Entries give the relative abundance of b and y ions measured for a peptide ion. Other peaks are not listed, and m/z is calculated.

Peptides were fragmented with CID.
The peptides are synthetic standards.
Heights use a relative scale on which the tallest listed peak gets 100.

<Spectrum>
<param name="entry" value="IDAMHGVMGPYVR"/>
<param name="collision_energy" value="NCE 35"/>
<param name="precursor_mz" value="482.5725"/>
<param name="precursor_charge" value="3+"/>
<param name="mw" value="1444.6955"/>
<mz_values>175.119 219.129 229.118 267.655 274.187 284.631 296.166 300.155 313.142 361.686 362.676 411.221 428.196 431.196 437.251 456.707 505.233 508.261 534.303 568.255 573.781 586.765 591.325 609.300 625.276 636.299 666.813 722.365 724.345 821.434 855.385 878.455 912.407 1015.514 1172.523</mz_values>
<intensity_values>1 1 11 13 2 1 8 1 1 10 8 2 7 1 7 5 1 6 16 2 5 1 25 100 2 1 95 14 10 1 4 2 4 1 1</intensity_values>
<ion>"y1" "y3++" "b2" "y4++" "y2" "b5++" "y5++" "b3" "b6++" "y6++" "b7++" "y7++" "b8++" "b4" "y3" "b9++" "b10++" "y9++" "y4" "b5" "y10++" "b11++" "y5" "y11++" "b6" "b12++" "y12++" "y6" "b7" "y7" "b8" "y8" "b9" "y9" "b11"</ion>
</Spectrum>

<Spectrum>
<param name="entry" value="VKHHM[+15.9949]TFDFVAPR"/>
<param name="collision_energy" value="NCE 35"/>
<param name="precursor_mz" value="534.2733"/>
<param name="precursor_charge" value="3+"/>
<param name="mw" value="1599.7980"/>
<mz_values>172.108 175.119 183.118 221.642 228.171 272.172 295.176 325.166 343.209 365.230 375.689 426.224 442.277 449.224 476.748 502.288 506.737 550.266 580.271 589.346 618.795 629.805 649.324 665.324 687.325 704.373 713.850 750.372 751.372 851.441 897.440 952.489 1012.467 1099.524 1159.535</mz_values>
<intensity_values>1 8 2 2 9 9 3 3 34 3 7 5 34 28 5 23 100 3 31 51 26 30 5 10 67 38 3 2 7 7 2 4 2 1 1</intensity_values>
<ion>"y3++" "y1" "b3++" "y4++" "b2" "y2" "y5++" "b5++" "y3" "b3" "b6++" "y7++" "y4" "b7++" "y8++" "b4" "b8++" "y9++" "b9++" "y5" "y10++" "b10++" "b5" "b11++" "y11++" "y6" "b12++" "b6" "y12++" "y7" "b7" "y8" "b8" "y9" "b9"</ion>
</Spectrum>

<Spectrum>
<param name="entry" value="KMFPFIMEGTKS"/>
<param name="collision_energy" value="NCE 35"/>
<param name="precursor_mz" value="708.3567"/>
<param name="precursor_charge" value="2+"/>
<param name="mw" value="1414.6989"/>
<mz_values>234.145 260.143 335.193 383.194 392.214 407.211 448.232 504.264 505.255 512.753 521.257 541.264 578.789 591.788 644.309 651.332 652.297 655.835 764.416 765.381 895.457 912.450 1009.502 1024.500 1081.521 1156.571 1182.569 1287.611 1310.664</mz_values>
<intensity_values>6 5 1 1 9 21 6 3 9 1 6 1 7 3 2 7 25 14 27 17 16 6 100 19 6 52 34 45 1</intensity_values>
<ion>"y2" "b2" "y3" "y7++" "y4" "b3" "b7++" "b4" "y9++" "b8++" "y5" "b9++" "y10++" "b10++" "y11++" "b5" "y6" "b11++" "b6" "y7" "b7" "y8" "y9" "b8" "b9" "y10" "b10" "y11" "b11"</ion>
</Spectrum>

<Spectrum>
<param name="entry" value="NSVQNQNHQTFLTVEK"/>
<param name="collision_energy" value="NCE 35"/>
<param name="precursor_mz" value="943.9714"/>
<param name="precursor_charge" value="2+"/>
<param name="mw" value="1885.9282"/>
<mz_values>276.155 301.151 375.224 429.209 476.271 483.269 543.252 551.798 576.263 589.356 608.820 649.797 671.311 672.849 706.339 729.870 736.424 756.863 785.354 793.900 806.397 837.472 843.434 870.919 886.950 922.413 965.530 1050.471 1102.589 1151.519 1216.632 1298.587 1344.691 1411.671 1458.734 1512.719 1586.792 1611.787 1740.830</mz_values>
<intensity_values>5 9 24 6 58 2 18 6 6 45 3 11 14 11 11 47 54 18 100 48 6 57 95 64 25 44 38 43 65 40 67 44 29 91 62 34 18 53 19</intensity_values>
<ion>"y2" "b3" "y3" "b4" "y4" "y8++" "b5" "y9++" "b10++" "y5" "y10++" "b11++" "b6" "y11++" "b12++" "y12++" "y6" "b13++" "b7" "y13++" "b14++" "y7" "y14++" "b15++" "y15++" "b8" "y8" "b9" "y9" "b10" "y10" "b11" "y11" "b12" "y12" "b13" "y13" "b14" "b15"</ion>
</Spectrum>

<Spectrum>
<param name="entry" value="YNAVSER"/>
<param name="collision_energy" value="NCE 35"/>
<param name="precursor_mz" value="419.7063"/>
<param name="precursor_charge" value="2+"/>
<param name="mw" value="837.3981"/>
<mz_values>175.119 278.114 281.153 304.162 338.175 349.151 391.194 448.219 490.262 535.251 561.299 664.294 675.342</mz_values>
<intensity_values>7 61 1 6 5 33 78 15 42 6 100 2 9</intensity_values>
<ion>"y1" "b2" "y5++" "y2" "y6++" "b3" "y3" "b4" "y4" "b5" "y5" "b6" "y6"</ion>
</Spectrum>

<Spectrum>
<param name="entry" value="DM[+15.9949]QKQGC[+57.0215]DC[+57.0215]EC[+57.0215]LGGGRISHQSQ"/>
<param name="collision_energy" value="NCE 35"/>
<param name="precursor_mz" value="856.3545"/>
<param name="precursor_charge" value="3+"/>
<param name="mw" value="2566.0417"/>
<mz_values>250.117 260.115 263.070 324.145 350.175 362.167 391.128 428.225 485.247 490.184 499.226 513.757 519.223 570.199 570.299 586.258 634.721 647.282 650.315 699.342 704.303 714.736 714.836 771.278 794.851 799.789 828.299 856.810 864.334 912.465 932.380 934.861 960.891 969.486 979.361 991.403 1024.920 1026.508 1034.919 1088.968 1103.448 1139.391 1139.592 1152.997 1167.478 1210.994 1226.515 1268.434 1299.622 1428.465 1428.665 1541.549 1588.695 1598.570 1655.592 1703.722</mz_values>
<intensity_values>1 1 4 1 1 7 9 1 6 1 15 9 6 7 7 11 6 15 20 9 5 17 17 9 70 16 4 1 5 8 10 19 90 17 30 27 30 71 29 42 100 12 12 7 41 9 1 6 5 3 3 3 1 1 1 1</intensity_values>
<ion>"y4++" "b4++" "b2" "b5++" "y6++" "y3" "b3" "y7++" "y9++" "b8++" "y4" "y10++" "b4" "b9++" "y11++" "y5" "b10++" "b5" "y12++" "y6" "b6" "b11++" "y13++" "b12++" "y14++" "b13++" "b14++" "b15++" "b7" "y8" "y16++" "b16++" "y17++" "y9" "b8" "b17++" "y18++" "y10" "b18++" "y19++" "b19++" "b9" "y11" "y20++" "b20++" "b21++" "y21++" "b10" "y12" "b11" "y13" "b12" "y14" "b13" "b14" "y15"</ion>
</Spectrum>

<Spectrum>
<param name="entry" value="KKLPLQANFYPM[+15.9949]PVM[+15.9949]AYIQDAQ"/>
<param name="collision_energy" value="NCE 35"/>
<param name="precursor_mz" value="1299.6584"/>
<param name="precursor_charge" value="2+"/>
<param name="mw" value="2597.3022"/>
<mz_values>370.281 461.199 467.334 574.283 580.418 708.477 724.392 737.346 779.514 808.384 822.453 893.557 931.489 955.419 1013.020 1040.625 1054.487 1069.562 1133.592 1151.540 1191.105 1203.688 1226.624 1235.611 1300.741</mz_values>
<intensity_values>1 2 1 3 2 4 1 2 6 2 3 7 2 6 8 24 1 16 14 22 55 100 45 73 1</intensity_values>
<ion>"b3" "y4" "b4" "y5" "b5" "b6" "b12++" "y6" "b7" "y7" "b14++" "b8" "b16++" "y8" "b17++" "b9" "y9" "b18++" "b19++" "y10" "b20++" "b10" "b21++" "y21++" "b11"</ion>
</Spectrum>

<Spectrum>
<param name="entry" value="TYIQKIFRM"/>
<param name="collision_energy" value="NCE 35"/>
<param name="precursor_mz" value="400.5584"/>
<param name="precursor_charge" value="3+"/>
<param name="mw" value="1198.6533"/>
<mz_values>150.058 153.583 227.118 265.118 283.660 306.159 317.682 347.707 374.224 378.202 411.736 447.758 453.228 468.278 506.261 525.808 549.810 566.312 634.356 694.407 747.440 822.465</mz_values>
<intensity_values>1 1 1 11 1 1 1 1 2 1 2 1 4 100 1 1 8 2 1 2 1 1</intensity_values>
<ion>"y1" "y2++" "y3++" "b2" "y4++" "y2" "b5++" "y5++" "b6++" "b3" "y6++" "b7++" "y3" "y7++" "b4" "b8++" "y8++" "y4" "b5" "y5" "b6" "y6"</ion>
</Spectrum>

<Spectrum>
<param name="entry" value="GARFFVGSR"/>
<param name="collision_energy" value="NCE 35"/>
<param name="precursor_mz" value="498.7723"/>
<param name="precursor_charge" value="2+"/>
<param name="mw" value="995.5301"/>
<mz_values>175.119 262.151 283.158 285.167 290.156 319.172 368.200 418.241 432.235 434.743 470.262 565.309 579.304 678.372 712.378 735.394 822.426 868.479 939.516</mz_values>
<intensity_values>9 2 4 8 1 6 2 8 5 4 100 15 4 15 21 7 10 4 1</intensity_values>
<ion>"y1" "y2" "y5++" "b3" "b5++" "y3" "b7++" "y4" "b4" "y7++" "y8++" "y5" "b5" "b6" "y6" "b7" "b8" "y7" "y8"</ion>
</Spectrum>

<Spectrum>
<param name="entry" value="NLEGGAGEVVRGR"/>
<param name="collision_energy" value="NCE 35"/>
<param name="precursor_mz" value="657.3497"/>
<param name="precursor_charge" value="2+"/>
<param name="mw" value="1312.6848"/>
<mz_values>228.134 232.140 357.177 358.214 388.242 414.198 422.243 450.754 471.220 479.265 487.310 542.257 543.786 570.294 586.378 599.278 600.328 715.421 728.321 772.442 827.389 843.480 900.501 926.458 957.522 1082.559 1086.565 1139.580 1199.649</mz_values>
<intensity_values>8 9 13 8 9 5 8 9 9 100 31 17 30 30 30 11 42 2 3 10 11 4 6 4 17 9 7 10 1</intensity_values>
<ion>"b2" "y2" "b3" "y6++" "y3" "b4" "y8++" "y9++" "b5" "y10++" "y4" "b6" "y11++" "b12++" "y5" "b7" "y12++" "y6" "b8" "y7" "b9" "y8" "y9" "b10" "y10" "b11" "y11" "b12" "y12"</ion>
</Spectrum>

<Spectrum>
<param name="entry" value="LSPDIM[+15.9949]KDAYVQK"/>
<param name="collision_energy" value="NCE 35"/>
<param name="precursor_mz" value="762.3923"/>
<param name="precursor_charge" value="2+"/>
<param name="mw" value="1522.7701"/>
<mz_values>275.171 298.176 362.187 374.240 413.203 426.235 494.244 499.752 526.287 537.303 556.294 575.776 608.340 613.808 625.310 662.334 673.323 689.340 705.850 723.367 801.417 851.462 916.444 987.482 998.498 1111.582 1150.545 1226.609 1249.613 1323.661 1377.672 1410.693</mz_values>
<intensity_values>2 1 1 2 1 1 1 1 2 3 8 1 11 2 1 100 3 1 6 5 1 4 6 2 6 3 2 1 5 3 2 1</intensity_values>
<ion>"y2" "b3" "y6++" "y3" "b4" "y7++" "b9++" "y8++" "b5" "y4" "y9++" "b10++" "y5" "y10++" "b11++" "y11++" "b6" "b12++" "y12++" "y6" "b7" "y7" "b8" "b9" "y8" "y9" "b10" "y10" "b11" "y11" "b12" "y12"</ion>
</Spectrum>